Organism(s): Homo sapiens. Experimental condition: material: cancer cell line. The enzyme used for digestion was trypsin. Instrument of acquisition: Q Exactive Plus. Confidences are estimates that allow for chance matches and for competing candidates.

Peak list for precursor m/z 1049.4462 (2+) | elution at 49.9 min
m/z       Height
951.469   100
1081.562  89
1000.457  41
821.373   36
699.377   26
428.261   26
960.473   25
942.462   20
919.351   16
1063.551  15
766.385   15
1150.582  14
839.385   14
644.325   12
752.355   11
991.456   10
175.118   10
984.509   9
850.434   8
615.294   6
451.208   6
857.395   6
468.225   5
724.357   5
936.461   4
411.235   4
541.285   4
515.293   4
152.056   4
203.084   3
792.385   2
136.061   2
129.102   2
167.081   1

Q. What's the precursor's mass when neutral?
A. In daltons, 2096.878, from (m/z − 1.00728) × 2.

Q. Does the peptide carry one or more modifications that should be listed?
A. Yes, the peptide is modified: phosphorylation on S4 and phosphorylation on S8.

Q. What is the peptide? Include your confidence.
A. AMVS(ph)PFHS(ph)PPSTPSSPGVR
Certainty: 99%

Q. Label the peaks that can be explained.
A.
* 175.12 = y1+
* 203.08 = b2+
* 411.24 = y4-NH3+
* 428.26 = y4+
* 468.23 = b5-H3PO4+
* 515.29 = y5+
* 541.29 = y11++
* 615.29 = b6-H3PO4+
* 644.33 = y13-H3PO4++
* 699.38 = y7+
* 752.36 = b7-H3PO4+
* 766.39 = y15-H3PO4++
* 919.35 = b8-H3PO4+
* 984.51 = y10+
* 1000.46 = precursor-H3PO4++
* 1063.55 = y11-H2O+
* 1081.56 = y11+
* 1150.58 = y12-H3PO4+